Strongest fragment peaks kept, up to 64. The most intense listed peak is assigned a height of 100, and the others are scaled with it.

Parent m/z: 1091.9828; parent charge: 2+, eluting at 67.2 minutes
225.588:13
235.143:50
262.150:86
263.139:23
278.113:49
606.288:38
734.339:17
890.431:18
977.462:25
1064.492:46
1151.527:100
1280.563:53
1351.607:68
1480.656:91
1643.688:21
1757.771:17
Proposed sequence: YVYNYEAESSSGVQGTADSR (prob. 0.99)
Error: +2.7 ppm; Cleavages seen: 13 of 19; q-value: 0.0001; Precursor neutral mass: 2181.951 Da; Order not fixed by the main ion series: Y1-V2, G12-V13, G15-D18, S19-R20
Labelled peaks:
262.150  y2+
606.288  y6+
734.339  y7+
890.431  y9+
977.462  y10+
1064.492  y11+
1151.527  y12+
1280.563  y13+
1351.607  y14+
1480.656  y15+
1643.688  y16+
1757.771  y17+
263.139  b2+
235.143  a2+
278.113  internal YN

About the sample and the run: Proteolytic enzyme: trypsin. MS instrument: Q Exactive Plus.